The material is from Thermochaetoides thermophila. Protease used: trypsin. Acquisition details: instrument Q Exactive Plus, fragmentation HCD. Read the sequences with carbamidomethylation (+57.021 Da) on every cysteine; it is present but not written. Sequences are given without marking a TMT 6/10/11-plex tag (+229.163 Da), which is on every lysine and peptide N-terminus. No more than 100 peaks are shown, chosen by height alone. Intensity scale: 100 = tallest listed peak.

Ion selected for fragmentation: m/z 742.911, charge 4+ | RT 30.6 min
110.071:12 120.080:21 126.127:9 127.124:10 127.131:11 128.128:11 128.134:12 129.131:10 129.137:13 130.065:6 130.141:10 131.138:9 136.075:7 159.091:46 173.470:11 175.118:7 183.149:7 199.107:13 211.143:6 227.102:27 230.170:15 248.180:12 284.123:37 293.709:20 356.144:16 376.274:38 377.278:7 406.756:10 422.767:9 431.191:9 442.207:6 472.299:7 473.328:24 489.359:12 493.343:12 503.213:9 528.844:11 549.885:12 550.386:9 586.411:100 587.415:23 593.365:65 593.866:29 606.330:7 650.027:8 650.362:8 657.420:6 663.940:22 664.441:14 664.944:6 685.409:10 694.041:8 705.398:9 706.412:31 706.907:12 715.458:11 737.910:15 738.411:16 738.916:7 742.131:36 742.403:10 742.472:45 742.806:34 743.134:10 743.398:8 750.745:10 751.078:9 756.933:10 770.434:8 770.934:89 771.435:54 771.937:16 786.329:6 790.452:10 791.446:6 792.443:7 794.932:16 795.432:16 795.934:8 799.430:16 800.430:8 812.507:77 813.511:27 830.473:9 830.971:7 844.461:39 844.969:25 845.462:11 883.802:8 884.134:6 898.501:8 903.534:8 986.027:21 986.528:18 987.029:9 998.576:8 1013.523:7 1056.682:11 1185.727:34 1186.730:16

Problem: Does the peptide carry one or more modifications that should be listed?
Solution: No, none.

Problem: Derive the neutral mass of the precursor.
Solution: 2967.615 Da, which is the difference m/z − 1.00728 multiplied by 4.

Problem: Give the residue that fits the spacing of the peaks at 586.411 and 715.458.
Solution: For a gap of 129.047, the match is glutamate (E), with residue mass 129.043.

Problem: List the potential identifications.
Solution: KAADVLEPEEFPADWPEPLK 0.99

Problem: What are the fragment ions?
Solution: 586.411: y3, 770.934: b10 2+, 812.507: y5, 593.365: b7 2+, 771.435: b10 2+ isotope, 159.091: W immonium, 844.461: b11 2+, 376.274: y1, 284.123: int(PAD), 1185.727: b7, 706.412: b9 2+, 593.866: b7 2+ isotope, 813.511: y5 isotope, 227.102: int(EP), 844.969: b11 2+ isotope, 587.415: y3 isotope, 120.080: F immonium, 986.027: b14 2+, 293.709: y3 2+, 986.528: b14 2+ isotope, 356.144: int(EPE), 771.937: b10 2+ 2nd isotope, 1186.730: b7 isotope, 738.411: p-H2O 4+, 230.170: cleaved tag, 199.107: int(EP-CO), 129.137: reporter ion, 706.907: b9 2+ isotope, 489.359: y2, 128.134: reporter ion, 715.458: y4, 128.128: reporter ion, 528.844: b6 2+, 1056.682: b6, 127.131: reporter ion, 129.131: reporter ion, 406.756: y5 2+, 130.141: reporter ion, 127.124: reporter ion, 131.138: reporter ion, 503.213: int(PEEF), 422.767: b4 2+, 431.191: int(FPAD), 126.127: reporter ion, 987.029: b14 2+ 2nd isotope, 998.576: y6, 183.149: int(PL-CO), 1013.523: y15 2+, 472.299: b5 2+, 377.278: y1 isotope, 211.143: int(PL)